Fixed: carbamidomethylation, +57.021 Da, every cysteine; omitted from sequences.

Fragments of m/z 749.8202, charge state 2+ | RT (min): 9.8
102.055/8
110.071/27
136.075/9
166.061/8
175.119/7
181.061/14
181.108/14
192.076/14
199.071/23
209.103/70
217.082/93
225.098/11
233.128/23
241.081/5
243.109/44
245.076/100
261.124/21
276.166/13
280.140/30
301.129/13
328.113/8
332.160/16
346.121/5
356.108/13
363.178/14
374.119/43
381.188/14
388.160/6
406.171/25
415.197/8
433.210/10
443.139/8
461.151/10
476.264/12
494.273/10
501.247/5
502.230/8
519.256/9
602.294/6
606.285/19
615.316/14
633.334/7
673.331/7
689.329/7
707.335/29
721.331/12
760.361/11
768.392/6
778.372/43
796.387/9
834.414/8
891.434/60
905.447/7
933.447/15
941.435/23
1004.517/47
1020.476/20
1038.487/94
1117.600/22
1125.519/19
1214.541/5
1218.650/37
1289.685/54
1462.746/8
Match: DEESPYATSLYHS
Match confidence: 0.99
Modifications: none
Formula: C65H91N15O26
Calculated mass: 1497.6260 Da
Matched intensity: 56%
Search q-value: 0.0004
Explained peaks: 102.06 (imm(E)), 110.07 (imm(H)), 136.08 (imm(Y)), 217.08 (a2), 225.10 (y2-H2O), 233.13 (internal PY-CO), 243.11 (y2), 245.08 (b2), 261.12 (internal PY), 301.13 (internal YH), 332.16 (internal PYA), 346.12 (a3), 356.11 (b3-H2O), 374.12 (b3), 388.16 (y3-H2O), 406.17 (y3), 433.21 (internal PYAT), 443.14 (b4-H2O), 461.15 (b4), 501.25 (y4-H2O), 519.26 (y4), 606.29 (y5), 689.33 (y6-H2O), 707.34 (y6), 760.36 (y7-H2O), 778.37 (y7), 941.44 (y8), 1020.48 (y9-H2O), 1038.49 (y9), 1125.52 (y10)

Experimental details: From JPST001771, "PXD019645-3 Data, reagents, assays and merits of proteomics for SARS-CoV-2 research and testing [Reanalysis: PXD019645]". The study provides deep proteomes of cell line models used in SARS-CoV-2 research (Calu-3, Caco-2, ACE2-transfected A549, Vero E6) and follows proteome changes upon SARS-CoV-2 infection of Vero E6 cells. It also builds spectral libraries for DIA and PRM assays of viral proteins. Experimental condition: material: cells. Digestion protease: trypsin. Mass spectrometer: Orbitrap Fusion Lumos.